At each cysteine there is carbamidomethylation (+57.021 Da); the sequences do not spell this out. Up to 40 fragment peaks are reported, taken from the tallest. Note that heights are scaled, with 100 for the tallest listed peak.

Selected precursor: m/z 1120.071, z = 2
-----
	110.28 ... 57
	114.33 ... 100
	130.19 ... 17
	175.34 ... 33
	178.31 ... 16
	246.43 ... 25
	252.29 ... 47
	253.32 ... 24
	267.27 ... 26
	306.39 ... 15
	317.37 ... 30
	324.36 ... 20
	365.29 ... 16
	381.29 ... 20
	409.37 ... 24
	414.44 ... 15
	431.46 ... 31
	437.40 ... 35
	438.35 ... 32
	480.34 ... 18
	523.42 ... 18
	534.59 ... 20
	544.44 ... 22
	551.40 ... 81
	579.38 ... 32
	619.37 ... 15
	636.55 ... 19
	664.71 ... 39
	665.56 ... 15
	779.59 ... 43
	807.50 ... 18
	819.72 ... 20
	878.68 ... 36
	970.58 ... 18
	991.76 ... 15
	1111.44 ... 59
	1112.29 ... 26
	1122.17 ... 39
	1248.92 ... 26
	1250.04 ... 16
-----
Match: no reliable match

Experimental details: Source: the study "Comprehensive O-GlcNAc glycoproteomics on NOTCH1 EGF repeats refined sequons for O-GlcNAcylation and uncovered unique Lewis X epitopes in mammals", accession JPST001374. The sample was sourced from Mus musculus. The study maps O-GlcNAc glycans on the EGF repeats of mouse NOTCH1 fragments expressed in HEK293T cells to refine the sequon for EOGT-dependent O-GlcNAcylation. Fragments were co-expressed with EOGT alone or together with the fucosyltransferases FUT1, FUT2 or FUT9 to test the fucosylation of O-GlcNAc glycans, such as Lewis X. Mouse NOTCH1 EGF repeat fragments expressed in HEK293T cells with EOGT ± FUT1/FUT2/FUT9, purified, protease digested; glycopeptides analysed by LC-MS/MS on an Orbitrap Fusion. Sample details: genotype: EOGT overexpression. The digestion used trypsin. The fragmentation method was HCD, and the measurements were made on Orbitrap Fusion. Fragment tolerance: 0.5 m/z.